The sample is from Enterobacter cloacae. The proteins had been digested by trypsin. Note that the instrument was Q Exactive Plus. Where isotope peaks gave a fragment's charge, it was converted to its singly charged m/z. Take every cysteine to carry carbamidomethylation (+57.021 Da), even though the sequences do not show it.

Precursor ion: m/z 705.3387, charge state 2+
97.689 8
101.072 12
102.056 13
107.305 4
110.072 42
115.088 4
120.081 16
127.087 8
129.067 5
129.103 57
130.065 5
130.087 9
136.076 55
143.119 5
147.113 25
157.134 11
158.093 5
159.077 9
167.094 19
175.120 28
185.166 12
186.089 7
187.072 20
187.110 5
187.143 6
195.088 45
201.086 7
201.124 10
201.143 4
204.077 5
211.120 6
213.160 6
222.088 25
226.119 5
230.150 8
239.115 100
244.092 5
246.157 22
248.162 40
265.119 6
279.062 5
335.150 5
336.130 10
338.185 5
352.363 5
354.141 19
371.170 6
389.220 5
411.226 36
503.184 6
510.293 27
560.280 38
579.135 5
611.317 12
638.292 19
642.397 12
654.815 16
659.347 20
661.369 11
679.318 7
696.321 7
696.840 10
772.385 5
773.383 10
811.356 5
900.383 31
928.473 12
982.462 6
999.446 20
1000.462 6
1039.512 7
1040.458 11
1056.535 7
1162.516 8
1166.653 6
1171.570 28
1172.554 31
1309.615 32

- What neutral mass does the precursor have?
  Mass (neutral) 1408.663 Da, computed as (m/z − 1.00728) × 2.

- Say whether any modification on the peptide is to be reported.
  Affirmative: deamidation on N3.

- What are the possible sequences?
  - THN(deam)QGVFDVYTK	99%

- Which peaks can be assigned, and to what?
  - b2, 239.115
- y1-H2O, 129.103
- immonium Y, 136.076
- immonium H, 110.072
- y2, 248.162
- y3, 411.226
- b8, 900.383
- y10, 1171.570
- y4, 510.293
- y1, 147.113
- b9, 999.446
- b6, 638.292
- b3, 354.141
- y11^2, 654.815
- immonium F, 120.081
- y8, 928.473
- immonium Q, 101.072
- b3-H2O, 336.130
- y1-NH3, 130.087
- b10, 1162.516
- y2-H2O, 230.150
- internal-QG, 186.089
- y9, 1056.535
- y9-NH3, 1039.512
- precursor-H2O^2, 696.321
- a2, 211.120
- internal-YT, 265.119
- y6, 772.385
- internal-QG-CO, 158.093
- internal-N(deam)Q, 244.092

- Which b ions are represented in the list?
  b2, b3, b6, b8, b9 and b10.

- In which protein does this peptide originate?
  Formate acetyltransferase (WP5S18C02_16880, A0A6S5JQE4), residues 144 to 155 (not unique: other genes encoding it, 2).